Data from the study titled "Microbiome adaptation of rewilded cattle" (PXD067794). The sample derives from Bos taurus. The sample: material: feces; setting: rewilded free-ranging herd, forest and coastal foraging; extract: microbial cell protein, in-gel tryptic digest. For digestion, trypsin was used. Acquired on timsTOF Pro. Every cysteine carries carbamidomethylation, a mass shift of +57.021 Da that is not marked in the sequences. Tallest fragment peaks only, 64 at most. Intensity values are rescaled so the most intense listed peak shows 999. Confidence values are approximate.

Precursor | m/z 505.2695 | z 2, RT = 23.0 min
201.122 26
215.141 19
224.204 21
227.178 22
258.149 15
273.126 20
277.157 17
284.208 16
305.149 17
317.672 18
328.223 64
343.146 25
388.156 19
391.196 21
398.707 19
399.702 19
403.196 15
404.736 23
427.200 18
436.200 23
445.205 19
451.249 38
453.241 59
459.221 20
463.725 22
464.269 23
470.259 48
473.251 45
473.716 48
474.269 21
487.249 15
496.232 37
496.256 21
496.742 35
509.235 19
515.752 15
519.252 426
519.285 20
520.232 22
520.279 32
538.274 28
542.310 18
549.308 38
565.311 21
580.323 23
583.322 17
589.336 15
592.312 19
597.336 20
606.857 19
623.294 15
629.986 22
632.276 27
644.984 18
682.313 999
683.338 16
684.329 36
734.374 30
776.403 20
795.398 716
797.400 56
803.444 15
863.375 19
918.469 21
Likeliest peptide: TLIYGDATR
ID confidence: 0.95
Also possible: nothing close
Error: +0.4 ppm; Intensity explained: 64%; Cleavages seen: 4 of 8; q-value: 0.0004; Protein's organism: Bos taurus; Measured neutral mass: 1008.524 Da
Fragment assignments:
682.313  y6
795.398  y7
519.252  y5
328.223  b3
734.374  b7
227.178  LI internal
496.256  parent-H2O++
215.141  b2
445.205  y4-NH3
277.157  IY internal